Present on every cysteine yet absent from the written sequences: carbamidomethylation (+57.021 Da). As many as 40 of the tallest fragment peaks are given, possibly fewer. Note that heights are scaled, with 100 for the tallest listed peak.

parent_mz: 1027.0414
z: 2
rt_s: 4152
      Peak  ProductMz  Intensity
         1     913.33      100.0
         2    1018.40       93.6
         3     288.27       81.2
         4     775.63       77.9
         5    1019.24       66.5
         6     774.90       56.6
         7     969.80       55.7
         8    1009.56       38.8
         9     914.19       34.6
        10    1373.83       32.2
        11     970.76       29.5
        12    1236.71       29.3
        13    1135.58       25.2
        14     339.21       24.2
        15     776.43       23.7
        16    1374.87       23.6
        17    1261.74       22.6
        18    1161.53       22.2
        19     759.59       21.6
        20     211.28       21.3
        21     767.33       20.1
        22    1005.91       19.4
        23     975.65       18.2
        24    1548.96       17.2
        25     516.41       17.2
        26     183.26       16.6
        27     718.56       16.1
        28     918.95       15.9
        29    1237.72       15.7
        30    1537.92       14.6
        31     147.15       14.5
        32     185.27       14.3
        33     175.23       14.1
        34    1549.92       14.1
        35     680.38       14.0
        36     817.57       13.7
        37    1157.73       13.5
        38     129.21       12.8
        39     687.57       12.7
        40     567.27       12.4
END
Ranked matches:
1) DLPLQIHTGFGDKDLDLR (secure)
Modifications: none
Elemental formula: C91H145N25O29
Theoretical neutral mass: 2052.0640 Da
Intensity explained: 52%
Cleavages seen: 11 of 17
Order not fixed by the main ion series: P3-Q5, F10-D12, K13-D14, L15-D16
Fragment annotation: y1 (175.23) | b2-H2O (211.28) | y2 (288.27) | y4 (516.41) | b5 (567.27) | b6 (680.38) | y12++ (687.57) | y6 (759.59) | b7 (817.57) | y16++ (913.33) | y17++ (969.80) | b9 (975.65) | parent-H2O++ (1018.40) | y10 (1135.58) | y11 (1236.71) | y11 M+1 (1237.72) | y12 (1373.83) | y12 M+1 (1374.87) | b14 (1537.92)

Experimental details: The material is from Arabidopsis thaliana. Affinity purification-mass spectrometry was used to identify proteins interacting with the Arabidopsis histone H3K4 methyltransferase SDG2 and the COMPASS-like subunit S2Lb. Immunoprecipitates from myc-SDG2 and S2Lb-GFP expressing seedlings were compared with wild-type seedling controls across biological replicates. The sample: material: seedlings; time: 10 days old. Enzymatic digestion was performed using trypsin. Acquisition was done on Orbitrap Fusion. Fragment tolerance: 0.5 m/z.